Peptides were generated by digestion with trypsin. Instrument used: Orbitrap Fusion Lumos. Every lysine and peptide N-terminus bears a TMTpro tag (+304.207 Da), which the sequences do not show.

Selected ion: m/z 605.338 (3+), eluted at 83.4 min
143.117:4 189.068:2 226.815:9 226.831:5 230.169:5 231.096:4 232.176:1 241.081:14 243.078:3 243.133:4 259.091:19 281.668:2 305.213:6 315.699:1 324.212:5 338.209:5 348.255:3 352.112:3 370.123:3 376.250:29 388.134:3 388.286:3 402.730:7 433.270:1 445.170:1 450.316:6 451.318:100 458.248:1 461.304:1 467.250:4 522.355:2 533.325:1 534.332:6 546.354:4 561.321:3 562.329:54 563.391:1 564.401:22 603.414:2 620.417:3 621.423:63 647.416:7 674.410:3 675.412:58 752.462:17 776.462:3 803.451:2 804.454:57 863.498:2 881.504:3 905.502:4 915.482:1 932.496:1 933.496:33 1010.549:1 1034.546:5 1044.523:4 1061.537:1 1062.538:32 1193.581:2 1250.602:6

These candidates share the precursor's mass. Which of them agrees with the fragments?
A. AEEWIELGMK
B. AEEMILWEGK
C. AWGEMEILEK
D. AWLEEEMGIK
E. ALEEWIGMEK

Option D: AWLEEEMGIK. The matched b and y ions number 6 for A, 2 for B, 3 for C, 14 for D and 4 for E.

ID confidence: 99%
Fragment ions: 189.07 = int MG | 231.10 = int EE-CO | 241.08 = int EE-H2O | 243.13 = int LE | 259.09 = int EE | 305.21 = tag ion | 348.26 = a1 | 370.12 = int EEE-H2O | 376.25 = b1 | 388.13 = int EEE | 451.32 = y1 | 534.33 = a2 | 562.33 = b2 | 564.40 = y2 | 603.41 = y3-H2O | 621.42 = y3 | 647.42 = a3 | 675.41 = b3 | 752.46 = y4 | 776.46 = a4 | 804.45 = b4 | 863.50 = y5-H2O | 881.50 = y5 | 905.50 = a5 | 915.48 = b5-H2O | 933.50 = b5 | 1010.55 = y6 | 1034.55 = a6 | 1044.52 = b6-H2O | 1062.54 = b6 | 1193.58 = b7 | 1250.60 = b8